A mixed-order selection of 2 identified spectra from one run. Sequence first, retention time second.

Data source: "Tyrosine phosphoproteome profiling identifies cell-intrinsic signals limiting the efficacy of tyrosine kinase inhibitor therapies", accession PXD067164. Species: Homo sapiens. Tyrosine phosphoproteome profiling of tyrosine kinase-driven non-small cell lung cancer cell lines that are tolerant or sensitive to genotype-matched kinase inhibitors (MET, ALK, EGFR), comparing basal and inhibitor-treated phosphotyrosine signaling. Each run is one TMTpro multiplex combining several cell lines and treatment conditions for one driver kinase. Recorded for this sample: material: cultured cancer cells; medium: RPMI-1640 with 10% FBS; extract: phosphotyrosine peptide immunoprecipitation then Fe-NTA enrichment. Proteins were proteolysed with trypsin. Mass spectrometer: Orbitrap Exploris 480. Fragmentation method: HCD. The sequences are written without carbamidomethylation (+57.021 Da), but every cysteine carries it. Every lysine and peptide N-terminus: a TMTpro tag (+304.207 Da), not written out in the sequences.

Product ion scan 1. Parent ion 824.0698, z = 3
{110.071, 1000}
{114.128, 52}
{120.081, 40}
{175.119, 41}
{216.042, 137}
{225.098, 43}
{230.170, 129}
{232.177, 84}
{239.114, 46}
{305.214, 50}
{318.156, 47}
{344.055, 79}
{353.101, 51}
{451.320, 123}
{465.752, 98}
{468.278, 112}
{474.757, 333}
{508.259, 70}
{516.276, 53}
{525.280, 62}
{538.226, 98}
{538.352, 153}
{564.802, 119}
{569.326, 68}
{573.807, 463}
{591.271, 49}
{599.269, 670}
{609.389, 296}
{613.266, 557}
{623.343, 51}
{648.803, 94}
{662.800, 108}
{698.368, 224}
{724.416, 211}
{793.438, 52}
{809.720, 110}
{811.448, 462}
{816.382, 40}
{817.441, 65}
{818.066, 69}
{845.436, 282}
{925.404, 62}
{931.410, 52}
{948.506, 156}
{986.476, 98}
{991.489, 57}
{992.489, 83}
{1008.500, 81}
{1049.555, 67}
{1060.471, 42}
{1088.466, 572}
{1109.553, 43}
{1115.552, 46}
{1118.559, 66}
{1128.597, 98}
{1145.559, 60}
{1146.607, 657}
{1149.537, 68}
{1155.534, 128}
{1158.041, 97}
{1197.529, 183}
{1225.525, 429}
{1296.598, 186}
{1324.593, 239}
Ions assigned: 110.071 imm(H), 120.081 imm(F), 216.042 imm(Y(ph)), 225.098 internal-HS, 239.114 internal-TH, 305.214 intact tag, 451.320 y1, 465.752 y6-H2O++, 468.278 b1, 474.757 y6++, 516.276 y7-H2O++, 525.280 y7++, 538.226 internal-PTHSD, 538.352 y2, 564.802 y8-H2O++, 569.326 b2, 573.807 y8++, 609.389 y3, 613.266 b6++, 623.343 y9++, 662.800 b7++, 698.368 b3, 724.416 y4, 793.438 y5-H2O, 811.448 y5, 817.441 a4, 818.066 parent-H2O+++, 845.436 b4, 931.410 b12++, 948.506 y6, 1049.555 y7, 1060.471 a5, 1088.466 b5, 1128.597 y8-H2O, 1146.607 y8, 1197.529 a6, 1225.525 b6, 1296.598 a7, 1324.593 b7
Call: YTEFY(ph)HVPTHSDASK, probability 0.99
Elution time: 63.4 minutes

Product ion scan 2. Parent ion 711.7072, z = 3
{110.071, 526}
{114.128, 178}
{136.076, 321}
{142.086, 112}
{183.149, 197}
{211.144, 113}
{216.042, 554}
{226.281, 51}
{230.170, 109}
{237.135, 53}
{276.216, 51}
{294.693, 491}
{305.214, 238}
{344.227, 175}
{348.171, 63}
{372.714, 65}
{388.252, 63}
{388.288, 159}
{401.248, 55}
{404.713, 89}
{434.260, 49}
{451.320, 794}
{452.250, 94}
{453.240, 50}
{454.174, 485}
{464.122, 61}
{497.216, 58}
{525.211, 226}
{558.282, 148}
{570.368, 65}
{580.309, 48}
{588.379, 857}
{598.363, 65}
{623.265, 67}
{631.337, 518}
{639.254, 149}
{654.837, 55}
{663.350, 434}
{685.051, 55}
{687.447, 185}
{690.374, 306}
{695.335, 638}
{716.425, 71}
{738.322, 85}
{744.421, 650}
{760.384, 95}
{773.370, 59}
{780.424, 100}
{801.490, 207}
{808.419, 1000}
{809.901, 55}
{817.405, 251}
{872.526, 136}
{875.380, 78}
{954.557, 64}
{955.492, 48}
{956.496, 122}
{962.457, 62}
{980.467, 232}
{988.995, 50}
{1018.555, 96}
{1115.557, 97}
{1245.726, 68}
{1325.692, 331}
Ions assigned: 110.071 imm(H), 136.076 imm(Y), 183.149 internal-IP-CO, 211.144 internal-IP, 216.042 imm(Y(ph)), 237.135 internal-VH, 294.693 y2++, 305.214 intact tag, 344.227 y3++, 401.248 y4++, 451.320 y1, 452.250 b1, 454.174 internal-PIY(ph), 525.211 internal-PIY(ph)A, 558.282 y6++, 570.368 y2-H2O, 580.309 b2, 588.379 y2, 631.337 b3-CH4SO, 639.254 internal-PIY(ph)AN, 654.837 y8-NH3++, 663.350 y8++, 687.447 y3, 690.374 parent-CH4SO+++, 695.335 b3, 738.322 internal-PIY(ph)ANV, 744.421 b4-CH4SO, 780.424 a4, 801.490 y4, 808.419 b4, 872.526 y5, 954.557 b6-CH4SO, 1018.555 b6, 1115.557 y6, 1325.692 y8
Call: M(ox)QDIPIY(ph)ANVHK, probability 0.99
Elution time: 72.6 minutes